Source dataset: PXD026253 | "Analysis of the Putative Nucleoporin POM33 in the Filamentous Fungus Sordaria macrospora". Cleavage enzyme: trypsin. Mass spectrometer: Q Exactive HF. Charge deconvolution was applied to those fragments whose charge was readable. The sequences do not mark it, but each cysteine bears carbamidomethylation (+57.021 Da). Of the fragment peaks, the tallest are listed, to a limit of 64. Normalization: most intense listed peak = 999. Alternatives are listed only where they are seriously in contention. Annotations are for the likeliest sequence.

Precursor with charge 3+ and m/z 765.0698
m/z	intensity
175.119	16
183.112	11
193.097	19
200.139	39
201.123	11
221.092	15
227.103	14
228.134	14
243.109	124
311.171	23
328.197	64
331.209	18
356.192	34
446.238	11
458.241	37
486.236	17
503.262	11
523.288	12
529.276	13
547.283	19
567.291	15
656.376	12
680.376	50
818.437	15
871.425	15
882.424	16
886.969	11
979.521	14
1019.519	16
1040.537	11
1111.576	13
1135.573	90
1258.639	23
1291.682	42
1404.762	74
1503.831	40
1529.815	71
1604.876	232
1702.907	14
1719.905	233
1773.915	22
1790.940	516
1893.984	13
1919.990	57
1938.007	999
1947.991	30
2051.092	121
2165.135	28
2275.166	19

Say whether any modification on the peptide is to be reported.
No.

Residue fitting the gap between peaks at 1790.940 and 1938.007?
The residue mass of phenylalanine (F) is 147.068, which matches the gap of 147.067.

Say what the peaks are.
y_1 at 175.119 | int TV-H2O at 183.112 | int NI-CO at 200.139 | int TV at 201.123 | int NI at 228.134 | b_3 at 243.109 | a_4 at 328.197 | b_4 at 356.192 | int ANIF at 446.238 | b_5-NH3 at 486.236 | b_5 at 503.262 | y_5 at 567.291 | y_6 at 680.376 | b_9-H2O at 871.425 | y_8 at 882.424 | y_17-H2O^2+ at 886.969 | y_11 at 1135.573 | y_12 at 1291.682 | y_13 at 1404.762 | y_14 at 1503.831 | y_15 at 1604.876 | y_16 at 1719.905 | y_17-NH3 at 1773.915 | y_17 at 1790.940 | y_18-H2O at 1919.990 | y_18 at 1938.007 | y_19 at 2051.092 | y_20 at 2165.135

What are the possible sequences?
GANIFADTVLRPGVSDLTGSFR
Probability: 0.99
Competing matches: none

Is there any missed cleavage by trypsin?
Missed sites: 0.